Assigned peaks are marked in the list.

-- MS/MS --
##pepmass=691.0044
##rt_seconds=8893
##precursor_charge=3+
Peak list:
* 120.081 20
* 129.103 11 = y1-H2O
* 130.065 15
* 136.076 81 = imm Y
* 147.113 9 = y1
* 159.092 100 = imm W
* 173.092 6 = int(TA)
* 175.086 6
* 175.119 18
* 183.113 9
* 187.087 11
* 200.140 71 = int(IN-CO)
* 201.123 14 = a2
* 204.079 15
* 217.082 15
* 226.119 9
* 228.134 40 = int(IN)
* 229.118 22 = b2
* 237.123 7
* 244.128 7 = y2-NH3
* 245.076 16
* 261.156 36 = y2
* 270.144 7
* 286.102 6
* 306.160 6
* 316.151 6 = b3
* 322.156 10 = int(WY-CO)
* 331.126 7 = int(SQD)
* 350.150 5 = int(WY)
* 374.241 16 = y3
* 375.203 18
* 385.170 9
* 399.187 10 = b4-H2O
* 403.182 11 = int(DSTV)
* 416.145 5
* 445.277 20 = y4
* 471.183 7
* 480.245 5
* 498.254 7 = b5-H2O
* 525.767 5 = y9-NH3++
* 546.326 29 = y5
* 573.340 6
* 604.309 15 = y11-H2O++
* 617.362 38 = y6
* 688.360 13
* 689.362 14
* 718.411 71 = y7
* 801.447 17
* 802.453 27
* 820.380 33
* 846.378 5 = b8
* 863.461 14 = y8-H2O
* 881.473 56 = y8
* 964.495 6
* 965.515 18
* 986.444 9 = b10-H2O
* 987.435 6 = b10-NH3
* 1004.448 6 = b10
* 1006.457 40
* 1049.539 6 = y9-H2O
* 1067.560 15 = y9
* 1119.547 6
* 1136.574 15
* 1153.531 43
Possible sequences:
* IDSTVSQDSAWYTATAINK, 0.99
Formula: C90H139N23O33
Error: +0.4 ppm
Intensity explained: 63%
Bonds covered: 12 of 18
Protein: Titin (TTN, Q8WZ42)
Location: 1617-1635
Taxon: Homo sapiens
Order not fixed by the main ion series: I1-D2, T4-D8, S9-A10

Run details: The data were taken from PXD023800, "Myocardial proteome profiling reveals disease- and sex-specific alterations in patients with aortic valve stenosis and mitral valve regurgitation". The sample was prepared from Homo sapiens. Conditions of this sample: run type: pooled QC; method: Q Exactive HF-X, label-free data-dependent acquisition, unfractionated. Proteolysis was carried out with trypsin. Fragmentation was carried out by HCD.